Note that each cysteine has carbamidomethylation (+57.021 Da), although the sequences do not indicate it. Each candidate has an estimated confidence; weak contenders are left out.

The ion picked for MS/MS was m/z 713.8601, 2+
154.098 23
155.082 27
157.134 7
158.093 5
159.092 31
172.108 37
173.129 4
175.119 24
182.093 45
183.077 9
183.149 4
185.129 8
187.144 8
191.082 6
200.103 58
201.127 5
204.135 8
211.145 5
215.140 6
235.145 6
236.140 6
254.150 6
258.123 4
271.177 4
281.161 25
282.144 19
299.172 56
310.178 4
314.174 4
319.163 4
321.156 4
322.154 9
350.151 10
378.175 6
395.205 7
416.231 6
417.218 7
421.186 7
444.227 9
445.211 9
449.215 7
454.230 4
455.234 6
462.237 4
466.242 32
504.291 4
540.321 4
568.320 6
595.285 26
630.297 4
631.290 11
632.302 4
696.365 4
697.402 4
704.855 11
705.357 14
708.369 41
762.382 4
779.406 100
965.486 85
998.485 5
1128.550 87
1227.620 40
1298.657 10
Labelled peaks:
* 175.12 = y(1)
* 395.21 = y(3)
* 466.24 = y(4)
* 595.29 = y(5)
* 708.37 = y(6)
* 779.41 = y(7)
* 965.49 = y(8)
* 1128.55 = y(9)
* 1227.62 = y(10)
* 1298.66 = y(11)
* 200.10 = b(2)
* 299.17 = b(3)
* 462.24 = b(4)
* 158.09 = y(1)-NH3
* 321.16 = y(2)-NH3
* 378.18 = y(3)-NH3
* 449.22 = y(4)-NH3
* 762.38 = y(7)-NH3
* 182.09 = b(2)-H2O
* 183.08 = b(2)-NH3
* 281.16 = b(3)-H2O
* 282.14 = b(3)-NH3
* 444.23 = b(4)-H2O
* 445.21 = b(4)-NH3
* 631.29 = b(5)-NH3
* 172.11 = a(2)
* 271.18 = a(3)
* 704.86 = parent-H2O++
* 157.13 = internal AI-CO
* 185.13 = internal AI
* 258.12 = internal WA
* 314.17 = internal AIE
* 322.15 = internal YW-CO
* 350.15 = internal YW
* 421.19 = internal YWA
* 159.09 = immonium W
* 705.36 = parent-H2O++ isotope
Possible sequences:
1. QAVYWAIEAGYR [99%]
PTMs: none; Molecular formula: C67H95N17O18; Monoisotopic mass: 1425.7041 Da; Mass error: +1.1 ppm; Intensity explained: 83%; Bond coverage: 10 of 11; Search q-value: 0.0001; Precursor neutral mass: 1425.706 Da; Order taken from the database: G10-Y11

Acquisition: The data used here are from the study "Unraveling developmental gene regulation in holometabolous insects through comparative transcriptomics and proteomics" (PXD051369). The origin of the sample is Bombyx mori. Experimental condition: material: whole animal; time: pupa, day 3 post-pupation; stage: pupa. Digest: trypsin. Instrument and fragmentation method: Orbitrap Exploris 480, HCD.